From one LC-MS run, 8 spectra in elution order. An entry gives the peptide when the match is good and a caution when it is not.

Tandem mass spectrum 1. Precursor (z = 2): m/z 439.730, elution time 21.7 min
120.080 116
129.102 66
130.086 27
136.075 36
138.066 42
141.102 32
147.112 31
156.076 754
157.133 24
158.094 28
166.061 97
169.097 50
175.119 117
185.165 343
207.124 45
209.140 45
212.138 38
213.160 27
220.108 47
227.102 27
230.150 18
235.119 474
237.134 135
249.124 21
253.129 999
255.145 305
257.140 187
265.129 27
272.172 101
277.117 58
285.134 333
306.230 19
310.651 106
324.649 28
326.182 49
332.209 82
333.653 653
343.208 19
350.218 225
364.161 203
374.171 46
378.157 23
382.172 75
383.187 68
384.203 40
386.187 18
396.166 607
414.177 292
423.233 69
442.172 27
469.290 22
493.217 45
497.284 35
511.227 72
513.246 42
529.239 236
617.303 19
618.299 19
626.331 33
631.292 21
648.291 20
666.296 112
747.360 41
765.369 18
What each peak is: 156.076 is y1; 253.129 is y2; 382.172 is y3; 529.239 is y4; 666.296 is y5; 333.653 is y5++; 765.369 is y6; 383.187 is y6++; 213.160 is b2; 350.218 is b3; 497.284 is b4; 626.331 is b5; 138.066 is y1-H2O; 235.119 is y2-H2O; 364.161 is y3-H2O; 511.227 is y4-H2O; 648.291 is y5-H2O; 324.649 is y5-H2O++; 747.360 is y6-H2O; 332.209 is b3-H2O; 185.165 is a2; 469.290 is a4; 209.140 is int(VH-CO); 227.102 is int(EP); 237.134 is int(VH); 249.124 is int(FE-CO); 257.140 is int(HF-CO); 277.117 is int(FE); 285.134 is int(HF); 374.171 is int(FEP); 384.203 is int(VHF); 396.166 is int(HFE-H2O); 414.177 is int(HFE); 513.246 is int(VHFE); 120.080 is imm. F
Proposed peptide: LVHFEPH (0.99)

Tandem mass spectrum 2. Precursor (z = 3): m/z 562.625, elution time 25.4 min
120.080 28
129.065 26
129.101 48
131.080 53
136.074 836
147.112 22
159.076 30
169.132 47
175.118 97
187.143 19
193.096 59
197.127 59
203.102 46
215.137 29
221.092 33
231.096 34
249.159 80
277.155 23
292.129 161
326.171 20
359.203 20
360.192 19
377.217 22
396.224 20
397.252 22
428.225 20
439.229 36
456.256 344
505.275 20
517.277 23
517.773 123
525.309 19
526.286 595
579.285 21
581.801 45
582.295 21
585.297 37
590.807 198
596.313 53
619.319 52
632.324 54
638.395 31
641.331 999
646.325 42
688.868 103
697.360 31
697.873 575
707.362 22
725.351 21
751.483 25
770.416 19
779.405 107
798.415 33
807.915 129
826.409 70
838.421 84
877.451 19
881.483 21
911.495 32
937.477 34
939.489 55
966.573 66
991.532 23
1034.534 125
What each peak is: 175.118 is y1; 359.203 is y3; 456.256 is y4; 585.297 is y5; 428.225 is y7++; 526.286 is y9++; 590.807 is y10++; 641.331 is y11++; 697.873 is y12++; 779.405 is y13++; 807.915 is y14++; 129.065 is b2; 292.129 is b3; 439.229 is y4-NH3; 838.421 is y7-NH3; 937.477 is y8-NH3; 1034.534 is y9-NH3; 517.277 is y9-H2O++; 517.773 is y9-NH3++; 581.801 is y10-H2O++; 582.295 is y10-NH3++; 632.324 is y11-H2O++; 688.868 is y12-H2O++; 169.132 is int(PV-CO); 187.143 is int(LT-CO); 193.096 is int(GY-CO); 197.127 is int(PV); 203.102 is int(TE-CO); 215.137 is int(LT); 221.092 is int(GY); 231.096 is int(TE); 249.159 is int(YL-CO); 277.155 is int(YL); 326.171 is int(EPV); 596.313 is int(PVNRE); 136.074 is imm. Y
Proposed peptide: AGYLTEPVNREPPSR (0.99)

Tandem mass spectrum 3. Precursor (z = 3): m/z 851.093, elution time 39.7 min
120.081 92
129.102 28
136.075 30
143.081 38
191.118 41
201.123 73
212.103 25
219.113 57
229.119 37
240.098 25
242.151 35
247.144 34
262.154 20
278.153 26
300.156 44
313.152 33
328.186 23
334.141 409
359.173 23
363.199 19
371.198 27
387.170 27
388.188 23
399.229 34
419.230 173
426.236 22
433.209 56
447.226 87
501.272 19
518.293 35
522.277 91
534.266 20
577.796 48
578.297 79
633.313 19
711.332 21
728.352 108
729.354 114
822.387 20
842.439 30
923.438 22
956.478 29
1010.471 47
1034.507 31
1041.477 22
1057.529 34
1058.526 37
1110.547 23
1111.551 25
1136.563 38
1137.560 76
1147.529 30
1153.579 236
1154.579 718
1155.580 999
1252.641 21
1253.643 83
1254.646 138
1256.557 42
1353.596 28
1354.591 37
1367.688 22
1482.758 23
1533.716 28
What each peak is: 822.387 is y7; 923.438 is y8; 1010.471 is y9; 1147.529 is y10; 1533.716 is y13; 242.151 is b2; 371.198 is b3; 120.081 is imm. F
Proposed peptide: IQELGPEHILC[Carbamidomethyl]LHSTTAC[Carbamidomethyl]FAPR as its M+1 isotope (0.80)

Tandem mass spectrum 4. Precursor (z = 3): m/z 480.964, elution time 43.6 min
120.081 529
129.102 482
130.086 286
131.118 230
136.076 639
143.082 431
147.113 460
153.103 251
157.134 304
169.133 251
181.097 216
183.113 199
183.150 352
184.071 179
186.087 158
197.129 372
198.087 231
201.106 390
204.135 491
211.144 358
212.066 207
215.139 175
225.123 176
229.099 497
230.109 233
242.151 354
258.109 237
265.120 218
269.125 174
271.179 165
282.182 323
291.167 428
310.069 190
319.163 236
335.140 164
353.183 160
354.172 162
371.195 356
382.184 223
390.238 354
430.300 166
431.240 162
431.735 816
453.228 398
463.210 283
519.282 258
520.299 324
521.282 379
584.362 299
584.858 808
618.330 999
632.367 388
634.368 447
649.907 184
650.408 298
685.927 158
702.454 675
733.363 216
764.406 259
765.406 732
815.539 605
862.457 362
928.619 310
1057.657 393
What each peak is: 147.113 is y1; 430.300 is y4; 702.454 is y6; 815.539 is y7; 928.619 is y8; 1057.657 is y9; 649.907 is y11++; 143.082 is b2; 129.102 is y1-H2O; 130.086 is y1-NH3; 584.362 is y10-H2O++; 584.858 is y10-NH3++; 353.183 is int(LQE-H2O); 371.195 is int(LQE)
Proposed peptide: AALQELLSK[Carbamidomethyl]GLIK (0.75)

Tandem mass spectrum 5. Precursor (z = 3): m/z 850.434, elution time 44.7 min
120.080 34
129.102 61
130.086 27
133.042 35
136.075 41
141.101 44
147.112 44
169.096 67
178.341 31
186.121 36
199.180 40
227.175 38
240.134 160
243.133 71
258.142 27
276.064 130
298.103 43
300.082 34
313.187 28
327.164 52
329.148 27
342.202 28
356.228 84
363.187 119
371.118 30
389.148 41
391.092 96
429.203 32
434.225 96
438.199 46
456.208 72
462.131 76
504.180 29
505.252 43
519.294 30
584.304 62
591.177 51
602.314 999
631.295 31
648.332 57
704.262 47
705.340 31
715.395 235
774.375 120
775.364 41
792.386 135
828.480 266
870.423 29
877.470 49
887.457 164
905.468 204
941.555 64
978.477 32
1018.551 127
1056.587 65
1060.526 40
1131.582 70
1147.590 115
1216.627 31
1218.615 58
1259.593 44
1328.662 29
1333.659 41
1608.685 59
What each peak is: 147.112 is y1; 363.187 is y3; 434.225 is y4; 602.314 is y6; 715.395 is y7; 828.480 is y8; 941.555 is y9; 1056.587 is y10; 1216.627 is y11; 356.228 is b3; 519.294 is b4; 648.332 is b5; 792.386 is b7; 905.468 is b8; 1018.551 is b9; 1147.590 is b10; 1333.659 is b12; 129.102 is y1-H2O; 130.086 is y1-NH3; 258.142 is y2-H2O; 584.304 is y6-H2O; 240.134 is b2-NH3; 120.080 is b2-H2O++; 774.375 is b7-H2O; 775.364 is b7-NH3; 887.457 is b8-H2O; 877.470 is a8; 141.101 is int(PA-CO); 169.096 is int(PA); 199.180 is int(IL-CO); 227.175 is int(IL); 243.133 is int(LE); 276.064 is int(DC[Carbamidomethyl]); 327.164 is int(PAAS); 342.202 is int(DIL); 389.148 is int(C[Carbamidomethyl]DI); 391.092 is int(DC[Carbamidomethyl]D); 456.208 is int(PAASE); 133.042 is imm. C(cam); 136.075 is imm. Y
Proposed peptide: AK[Carbamidomethyl]VYEGSILEADC[Carbamidomethyl]DILIPAASEK (0.55); alternatively [Carbamidomethyl]-AKVYEGSILEADC[Carbamidomethyl]DILIPAASEK (0.20)
These differ only in where the modification sits.

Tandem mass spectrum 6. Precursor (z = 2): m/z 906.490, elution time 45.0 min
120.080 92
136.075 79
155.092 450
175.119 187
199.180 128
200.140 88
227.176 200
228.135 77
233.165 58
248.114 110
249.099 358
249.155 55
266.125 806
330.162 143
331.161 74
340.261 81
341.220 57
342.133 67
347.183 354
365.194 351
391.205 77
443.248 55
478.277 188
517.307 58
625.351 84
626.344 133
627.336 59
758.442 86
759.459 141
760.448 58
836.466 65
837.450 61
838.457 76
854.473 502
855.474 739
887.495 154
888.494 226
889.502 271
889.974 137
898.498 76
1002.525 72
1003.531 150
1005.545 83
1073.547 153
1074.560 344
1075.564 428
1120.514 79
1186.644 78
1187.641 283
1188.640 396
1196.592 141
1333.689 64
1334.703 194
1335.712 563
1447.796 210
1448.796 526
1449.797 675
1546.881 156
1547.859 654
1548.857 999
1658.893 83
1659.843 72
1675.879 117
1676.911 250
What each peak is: 175.119 is y1; 517.307 is y5; 888.494 is y8; 1003.531 is y9; 1074.560 is y10; 1187.641 is y11; 1334.703 is y12; 1447.796 is y13; 1546.881 is y14; 266.125 is b2; 365.194 is b3; 478.277 is b4; 625.351 is b5; 248.114 is b2-H2O; 249.099 is b2-NH3; 347.183 is b3-H2O; 341.220 is int(QVL); 120.080 is imm. F; 1075.564 is y10 isotope; 1188.640 is y11 isotope
Proposed peptide: HQVLFIADEIQ[Deamidated]TGLAR (0.55)

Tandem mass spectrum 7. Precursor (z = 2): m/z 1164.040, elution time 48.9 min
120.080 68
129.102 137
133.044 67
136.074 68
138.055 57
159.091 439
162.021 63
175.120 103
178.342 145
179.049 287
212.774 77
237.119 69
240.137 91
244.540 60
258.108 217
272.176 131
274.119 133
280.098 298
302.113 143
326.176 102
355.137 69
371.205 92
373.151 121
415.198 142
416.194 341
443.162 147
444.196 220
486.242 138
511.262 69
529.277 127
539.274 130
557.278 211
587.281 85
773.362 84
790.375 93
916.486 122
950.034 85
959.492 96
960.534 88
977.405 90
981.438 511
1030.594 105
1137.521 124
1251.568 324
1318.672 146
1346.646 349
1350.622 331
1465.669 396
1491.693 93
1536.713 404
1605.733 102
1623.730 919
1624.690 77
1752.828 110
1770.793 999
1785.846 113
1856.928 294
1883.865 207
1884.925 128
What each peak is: 179.049 is y1; 280.098 is y2; 443.162 is y3; 981.438 is y9; 1137.521 is y10; 1251.568 is y11; 1350.622 is y12; 1465.669 is y13; 1536.713 is y14; 1623.730 is y15; 1770.793 is y16; 1883.865 is y17; 258.108 is b3; 444.196 is b4; 557.278 is b5; 1346.646 is b12; 1785.846 is b17; 1884.925 is b18; 1605.733 is y15-H2O; 1752.828 is y16-H2O; 773.362 is b7-H2O; 790.375 is b15-H2O++; 416.194 is a4; 529.277 is a5; 1856.928 is a18; 274.119 is int(DW-CO); 302.113 is int(DW); 373.151 is int(ADW); 415.198 is int(DWL); 120.080 is imm. F; 133.044 is imm. C(cam); 136.074 is imm. Y; 159.091 is imm. W
Proposed peptide: AADWLFSADVNRPPGSTVYTC[Carbamidomethyl] (0.99)

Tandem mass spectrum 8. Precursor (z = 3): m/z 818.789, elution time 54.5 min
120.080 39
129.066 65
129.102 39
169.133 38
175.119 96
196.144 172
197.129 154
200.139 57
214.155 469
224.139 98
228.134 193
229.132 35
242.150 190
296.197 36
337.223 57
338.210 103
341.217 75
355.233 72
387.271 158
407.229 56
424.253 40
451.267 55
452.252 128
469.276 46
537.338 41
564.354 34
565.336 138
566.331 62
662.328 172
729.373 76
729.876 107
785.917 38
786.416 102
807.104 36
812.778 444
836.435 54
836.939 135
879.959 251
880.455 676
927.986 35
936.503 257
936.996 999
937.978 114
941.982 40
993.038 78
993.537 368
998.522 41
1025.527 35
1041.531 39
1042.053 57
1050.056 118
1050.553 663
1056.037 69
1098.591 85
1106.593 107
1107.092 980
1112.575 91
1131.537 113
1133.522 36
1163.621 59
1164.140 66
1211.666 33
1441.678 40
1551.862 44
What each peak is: 175.119 is y1; 387.271 is y3; 662.328 is y5; 1131.537 is y10; 729.373 is y13++; 785.917 is y14++; 836.435 is y15++; 879.959 is y16++; 936.503 is y17++; 993.038 is y18++; 1050.056 is y19++; 1106.593 is y20++; 242.150 is b2; 355.233 is b3; 469.276 is b4; 927.986 is y17-NH3++; 224.139 is b2-H2O; 337.223 is b3-H2O; 338.210 is b3-NH3; 451.267 is b4-H2O; 452.252 is b4-NH3; 564.354 is b5-H2O; 565.336 is b5-NH3; 1025.527 is b19-NH3++; 214.155 is a2; 812.778 is precursor-NH3+++; 341.217 is int(ILN); 729.876 is y13++ isotope; 786.416 is y14++ isotope; 836.939 is y15++ isotope; 880.455 is y16++ isotope; 993.537 is y18++ isotope; 1050.553 is y19++ isotope; 1107.092 is y20++ isotope
Proposed peptide: QILNILSTLGLRPSVADC[Carbamidomethyl]DIVR as its M+1 isotope (0.98)

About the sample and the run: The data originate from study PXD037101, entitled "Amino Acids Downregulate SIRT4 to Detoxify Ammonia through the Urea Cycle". Organism(s): Mus musculus. Experimental condition: material: liver; extract: carbamyl-lysine peptide immunoenrichment. Proteolytic enzyme: trypsin. The mass spectrometer used was Orbitrap Fusion Lumos, with HCD as the fragmentation method.